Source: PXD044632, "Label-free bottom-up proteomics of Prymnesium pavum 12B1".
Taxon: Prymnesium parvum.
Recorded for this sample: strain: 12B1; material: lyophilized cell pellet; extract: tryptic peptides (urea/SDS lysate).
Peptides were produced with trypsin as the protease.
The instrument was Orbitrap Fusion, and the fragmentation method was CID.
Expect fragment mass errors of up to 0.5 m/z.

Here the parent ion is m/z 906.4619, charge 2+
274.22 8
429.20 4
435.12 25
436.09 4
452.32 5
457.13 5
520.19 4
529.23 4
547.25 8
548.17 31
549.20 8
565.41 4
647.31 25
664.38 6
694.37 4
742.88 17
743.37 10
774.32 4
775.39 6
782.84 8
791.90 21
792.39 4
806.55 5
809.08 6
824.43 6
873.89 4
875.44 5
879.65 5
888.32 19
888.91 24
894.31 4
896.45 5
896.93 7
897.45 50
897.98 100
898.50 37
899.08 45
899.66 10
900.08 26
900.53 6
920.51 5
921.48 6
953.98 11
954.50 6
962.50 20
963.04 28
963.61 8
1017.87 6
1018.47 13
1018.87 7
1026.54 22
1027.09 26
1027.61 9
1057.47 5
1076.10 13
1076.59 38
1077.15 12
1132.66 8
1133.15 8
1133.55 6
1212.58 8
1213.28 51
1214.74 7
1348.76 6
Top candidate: QTPHGGTLVNLFGEVDK (confidence 99%)
Modifications: none; Formula: C80H126N22O26; Precursor error: -6.7 ppm; Backbone bonds with an ion: 7 of 16; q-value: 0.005; Source protein: sulfate adenylyltransferase (AB1Y20_018687, A0AB34JS56); Organism: Prymnesium parvum
Peak identities: 529.23 [y5-H2O]; 547.25 [y5]; 694.37 [y6]; 743.37 [y14^2+]; 774.32 [b8-H2O]; 775.39 [b8-NH3]; 791.90 [y15^2+]; 792.39 [b8]; 897.45 [prec-H2O^2+]; 921.48 [y8]; 1348.76 [y13]